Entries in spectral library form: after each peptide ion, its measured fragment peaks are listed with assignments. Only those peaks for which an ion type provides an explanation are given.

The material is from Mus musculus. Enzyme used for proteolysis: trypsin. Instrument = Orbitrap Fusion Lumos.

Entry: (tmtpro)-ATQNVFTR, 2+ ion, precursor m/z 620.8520
112.087 [66] = R-NH3 immonium; 120.081 [176] = F immonium; 158.092 [126] = y1-NH3
175.119 [718] = y1; 221.128 [46] = int(FT-CO); 230.113 [76] = int(TQ)
243.109 [51] = int(QN); 249.123 [81] = int(FT); 259.140 [198] = y2-NH3
276.166 [121] = y2; 305.214 [136] = intact tag; 344.157 [111] = int(TQN)
348.257 [94] = a1; 376.251 [340] = b1; 406.209 [179] = y3-NH3
423.235 [142] = y3; 443.224 [92] = int(TQNV); 459.289 [34] = b2-H2O
477.299 [180] = b2; 587.347 [77] = b3-H2O; 605.357 [337] = b3
636.348 [130] = y5; 691.406 [80] = a4; 719.400 [1000] = b4
764.405 [103] = y6; 790.472 [130] = a5; 818.469 [491] = b5
865.451 [262] = y7; 965.536 [146] = b6
Match probability: 0.99

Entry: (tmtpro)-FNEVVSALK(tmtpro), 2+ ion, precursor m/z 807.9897
120.081 [30] = F immonium; 244.092 [57] = int(NE); 305.214 [343] = intact tag
343.161 [70] = int(NEV); 424.287 [215] = a1; 451.319 [854] = y1
452.282 [547] = b1; 538.330 [43] = a2; 564.404 [438] = y2
566.325 [263] = b2; 635.441 [294] = y3; 667.373 [203] = a3
695.368 [1000] = b3; 704.460 [38] = y4-H2O; 722.473 [873] = y4
766.442 [196] = a4; 777.411 [30] = b4-NH3; 794.436 [968] = b4
798.981 [62] = parent-H2O²⁺; 821.541 [488] = y5; 865.508 [84] = a5
876.482 [32] = b5-NH3; 893.504 [813] = b5; 920.609 [227] = y6
952.538 [31] = a6; 962.527 [176] = b6-H2O; 980.537 [381] = b6
1033.561 [271] = b7-H2O; 1049.652 [106] = y7; 1051.573 [340] = b7
1136.657 [22] = a8; 1146.653 [24] = b8-H2O; 1163.694 [170] = y8
1164.664 [302] = b8
Match probability: 0.99